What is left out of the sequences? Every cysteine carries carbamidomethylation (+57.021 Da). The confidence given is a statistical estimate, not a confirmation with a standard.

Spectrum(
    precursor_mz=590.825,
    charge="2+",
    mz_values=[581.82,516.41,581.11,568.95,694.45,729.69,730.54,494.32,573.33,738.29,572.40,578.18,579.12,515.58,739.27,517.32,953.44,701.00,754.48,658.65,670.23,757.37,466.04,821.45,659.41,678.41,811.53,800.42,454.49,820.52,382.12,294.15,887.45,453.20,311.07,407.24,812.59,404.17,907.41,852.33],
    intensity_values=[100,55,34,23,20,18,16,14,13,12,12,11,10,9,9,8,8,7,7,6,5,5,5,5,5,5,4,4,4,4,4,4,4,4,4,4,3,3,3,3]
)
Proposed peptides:
- QVDCALSLIR[Label:13C(6)] - confident
Monoisotopic mass: 1179.6377 Da; Intensity explained: 33%; Bonds covered: 5 of 9; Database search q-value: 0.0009; Protein: NBAS subunit of NRZ tethering complex (NBAS, A2RRP1); Protein positions: 859-868; Residues whose order the peaks leave open: Q1-V2, D3-C4, A5-L6, I9-R10
Peaks accounted for: 294.15: y2 +IR[Label:13C(6)] | 407.24: y3 +L | 494.32: y4 +S | 678.41: y6 +AL | 953.44: y8 +DC | 887.45: b8 | 820.52: y7-18 | 821.45: y7-17 | 670.23: b6-17 | 757.37: b7-17 | 581.82: precursor-18^2+

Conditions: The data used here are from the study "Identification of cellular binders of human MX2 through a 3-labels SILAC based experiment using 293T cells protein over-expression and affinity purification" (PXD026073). Taxonomy: Homo sapiens. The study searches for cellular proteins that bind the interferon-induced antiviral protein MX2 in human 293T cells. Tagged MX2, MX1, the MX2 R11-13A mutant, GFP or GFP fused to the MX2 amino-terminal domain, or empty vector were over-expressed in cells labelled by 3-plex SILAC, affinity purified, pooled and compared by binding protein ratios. SILAC-labelled 293T cells transfected with tagged constructs; streptavidin affinity purification; pooled samples on SDS-PAGE, in-gel trypsin digestion; nanoLC C18 reversed phase, Orbitrap Velos Pro, data-dependent Top20 CID. The sample: strain: 293T; material: cell lysate; extract: streptavidin affinity purification. Proteolysis was carried out with trypsin. MS/MS acquired on LTQ Orbitrap Velos. MS2 resolution: low (0.5 m/z tolerance).